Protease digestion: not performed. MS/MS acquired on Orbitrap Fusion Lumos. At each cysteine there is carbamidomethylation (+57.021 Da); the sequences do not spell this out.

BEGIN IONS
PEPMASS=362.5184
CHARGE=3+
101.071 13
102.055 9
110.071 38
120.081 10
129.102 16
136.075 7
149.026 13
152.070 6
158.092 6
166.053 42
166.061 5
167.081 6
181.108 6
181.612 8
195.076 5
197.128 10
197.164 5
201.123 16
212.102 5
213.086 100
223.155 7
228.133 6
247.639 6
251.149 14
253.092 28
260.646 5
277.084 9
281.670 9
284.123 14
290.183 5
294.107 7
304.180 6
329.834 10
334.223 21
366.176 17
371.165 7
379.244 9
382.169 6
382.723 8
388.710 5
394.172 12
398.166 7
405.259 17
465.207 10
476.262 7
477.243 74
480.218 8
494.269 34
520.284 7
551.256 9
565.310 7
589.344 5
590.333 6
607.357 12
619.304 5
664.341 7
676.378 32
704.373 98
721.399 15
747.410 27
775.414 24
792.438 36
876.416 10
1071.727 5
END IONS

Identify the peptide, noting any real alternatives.
KLHDINAQM(ox)
P(correct): 99%

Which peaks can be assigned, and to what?
166.05 y1, 294.11 y2, 379.24 b3, 494.27 b4, 247.64 b4++, 607.36 b5, 304.18 b5++, 721.40 b6, 792.44 b7, 102.06 y1-CH4SO, 277.08 y2-NH3, 181.61 b3-NH3++, 476.26 b4-H2O, 477.24 b4-NH3, 589.34 b5-H2O, 590.33 b5-NH3, 704.37 b6-NH3, 775.41 b7-NH3, 223.16 LH-CO internal, 228.13 IN internal, 251.15 LH internal, 253.09 HD internal, 366.18 LHD internal, 480.22 HDIN internal, 101.07 imm(Q), 110.07 imm(H)

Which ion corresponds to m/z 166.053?
What appears at m/z 166.053 is y1, namely the last residue (M), charge 1+.